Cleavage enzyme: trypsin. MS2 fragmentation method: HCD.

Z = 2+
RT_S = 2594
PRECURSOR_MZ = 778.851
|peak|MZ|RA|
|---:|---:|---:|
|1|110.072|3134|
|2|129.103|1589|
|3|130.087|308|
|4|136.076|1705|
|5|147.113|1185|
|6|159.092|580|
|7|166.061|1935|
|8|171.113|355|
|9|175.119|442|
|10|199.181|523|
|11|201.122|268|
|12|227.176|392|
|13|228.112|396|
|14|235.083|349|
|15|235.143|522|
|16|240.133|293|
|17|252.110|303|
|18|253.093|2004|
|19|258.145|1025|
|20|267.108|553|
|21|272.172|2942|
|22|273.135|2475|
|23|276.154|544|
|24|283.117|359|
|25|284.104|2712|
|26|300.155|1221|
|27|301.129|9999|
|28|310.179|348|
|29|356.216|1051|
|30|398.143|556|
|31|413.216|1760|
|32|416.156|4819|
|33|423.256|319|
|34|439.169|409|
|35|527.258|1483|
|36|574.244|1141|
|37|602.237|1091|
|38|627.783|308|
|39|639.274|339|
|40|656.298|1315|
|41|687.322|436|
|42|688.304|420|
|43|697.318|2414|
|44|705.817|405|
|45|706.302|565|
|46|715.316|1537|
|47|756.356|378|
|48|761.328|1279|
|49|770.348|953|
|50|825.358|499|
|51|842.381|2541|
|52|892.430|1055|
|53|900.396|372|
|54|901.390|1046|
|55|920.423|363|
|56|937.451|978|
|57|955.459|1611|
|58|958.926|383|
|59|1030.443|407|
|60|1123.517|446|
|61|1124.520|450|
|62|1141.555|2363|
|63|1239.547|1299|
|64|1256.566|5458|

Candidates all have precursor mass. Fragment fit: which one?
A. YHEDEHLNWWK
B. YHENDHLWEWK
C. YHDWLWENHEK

Selected: C, YHDWLWENHEK. Matches among the b and y ions: 4 for A, 4 for B and 16 for C.

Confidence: firm
Explained peaks: 110.072: Imm-H, 129.103: y1-H2O, 130.087: y1-NH3, 136.076: Imm-Y, 147.113: y1, 159.092: Imm-W, 252.110: internal NH, 253.093: internal HD, 258.145: y2-H2O, 267.108: internal HE, 273.135: a2, 276.154: y2, 283.117: b2-H2O, 301.129: b2, 398.143: b3-H2O, 413.216: y3, 416.156: b3, 527.258: y4, 574.244: a4, 602.237: b4, 639.274: y5-NH3, 656.298: y5, 687.322: a5, 688.304: y10-H2O(2+), 697.318: y10(2+), 715.316: b5, 770.348: precursor-NH3(2+), 825.358: y6-NH3, 842.381: y6, 901.390: b6, 937.451: y7-H2O, 955.459: y7, 1030.443: b7, 1123.517: y8-H2O, 1124.520: y8-NH3, 1141.555: y8, 1239.547: y9-NH3, 1256.566: y9